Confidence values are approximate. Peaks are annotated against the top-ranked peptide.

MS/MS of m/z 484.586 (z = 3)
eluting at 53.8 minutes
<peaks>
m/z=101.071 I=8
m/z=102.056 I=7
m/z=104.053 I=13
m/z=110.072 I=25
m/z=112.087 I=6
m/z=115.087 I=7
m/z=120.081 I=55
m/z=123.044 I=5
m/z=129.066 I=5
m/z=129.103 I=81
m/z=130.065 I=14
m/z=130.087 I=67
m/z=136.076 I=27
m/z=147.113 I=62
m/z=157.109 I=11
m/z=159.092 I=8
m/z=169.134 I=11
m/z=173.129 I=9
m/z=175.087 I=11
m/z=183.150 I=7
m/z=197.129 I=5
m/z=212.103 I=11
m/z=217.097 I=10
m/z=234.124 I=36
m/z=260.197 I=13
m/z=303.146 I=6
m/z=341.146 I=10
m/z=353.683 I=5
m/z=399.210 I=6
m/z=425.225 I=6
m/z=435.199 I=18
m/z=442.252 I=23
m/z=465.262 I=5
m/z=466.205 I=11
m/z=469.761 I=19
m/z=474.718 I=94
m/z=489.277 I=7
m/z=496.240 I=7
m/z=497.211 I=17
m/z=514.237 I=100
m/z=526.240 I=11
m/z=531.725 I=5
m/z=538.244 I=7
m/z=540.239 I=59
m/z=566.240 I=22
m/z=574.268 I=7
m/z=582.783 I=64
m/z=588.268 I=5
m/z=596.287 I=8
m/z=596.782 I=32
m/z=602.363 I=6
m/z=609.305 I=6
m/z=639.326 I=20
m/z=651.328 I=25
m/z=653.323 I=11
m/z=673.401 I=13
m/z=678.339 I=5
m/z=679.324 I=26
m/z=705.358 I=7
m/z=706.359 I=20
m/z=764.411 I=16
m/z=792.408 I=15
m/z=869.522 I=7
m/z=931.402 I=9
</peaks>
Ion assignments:
- internal GA-CO, 101.071
- immonium M, 104.053
- immonium R-NH3, 112.087
- internal GA, 129.066
- y1-H2O+, 129.103
- y1-NH3+, 130.087
- immonium Y, 136.076
- y1+, 147.113
- y2+, 260.197
- b4+, 399.210
- internal DYR, 435.199
- b8-NH3++, 466.205
- y7++, 469.761
- b8++, 474.718
- b5-NH3+, 497.211
- b5+, 514.237
- b9-NH3++, 531.725
- b9++, 540.239
- internal YRDM, 566.240
- b10-NH3++, 588.268
- b10++, 596.782
- y11-H2O++, 639.326
- b11++, 653.323
- b8-NH3+, 931.402
Sequences that fit:
1. RNGADYRDMILK (prob. 0.99)
Elemental formula: C61H102N20O19S | Calculated mass: 1450.7351 Da | Matched intensity: 57% | Backbone bonds with an ion: 6 of 11 | Protein: E3 ubiquitin-protein ligase HUWE1 (Huwe1, Q7TMY8) | Position in protein: 1471-1482 | Taxon: Mus musculus

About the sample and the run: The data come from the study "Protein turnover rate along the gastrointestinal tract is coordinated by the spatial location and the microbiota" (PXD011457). Source species: Mus musculus. Sample conditions: fraction: SAX fraction pH 11. Cleavage enzyme: trypsin. Peptides were fragmented with HCD.